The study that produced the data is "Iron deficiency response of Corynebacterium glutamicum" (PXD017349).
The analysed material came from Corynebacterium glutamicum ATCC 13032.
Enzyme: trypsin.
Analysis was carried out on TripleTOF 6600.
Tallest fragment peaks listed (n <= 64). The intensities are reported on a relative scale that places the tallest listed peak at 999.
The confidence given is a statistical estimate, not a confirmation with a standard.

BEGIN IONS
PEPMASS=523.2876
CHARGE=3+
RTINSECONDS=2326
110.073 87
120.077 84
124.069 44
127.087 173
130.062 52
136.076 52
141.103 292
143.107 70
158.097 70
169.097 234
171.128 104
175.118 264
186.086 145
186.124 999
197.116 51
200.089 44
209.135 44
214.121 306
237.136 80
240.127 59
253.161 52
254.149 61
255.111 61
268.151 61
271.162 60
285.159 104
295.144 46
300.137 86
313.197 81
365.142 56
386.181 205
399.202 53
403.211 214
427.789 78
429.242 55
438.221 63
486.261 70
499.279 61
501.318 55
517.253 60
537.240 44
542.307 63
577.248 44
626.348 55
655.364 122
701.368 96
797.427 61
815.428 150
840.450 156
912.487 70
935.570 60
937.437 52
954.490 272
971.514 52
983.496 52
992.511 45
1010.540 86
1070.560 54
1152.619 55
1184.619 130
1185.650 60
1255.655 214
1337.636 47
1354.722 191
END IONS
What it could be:
- NVVANVNGQIRPMR, probability 0.99
Mods: none | Chemical formula: C65H114N24O19S | Monoisotopic mass: 1566.8413 Da | Bond coverage: 7 of 13 | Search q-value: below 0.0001 | Taxon: Corynebacterium glutamicum
Assigned peaks:
y1: 175.12
int(AN): 186.09
a2: 186.12
b2: 214.12
y3-NH3: 386.18
y3: 403.21
y7(2+): 429.24
y8(2+): 486.26
y5-NH3: 655.36
y7-NH3: 840.45
y8-NH3: 954.49
y8: 971.51
b10-NH3: 992.51
y10: 1184.62
y11: 1255.66
y12: 1354.72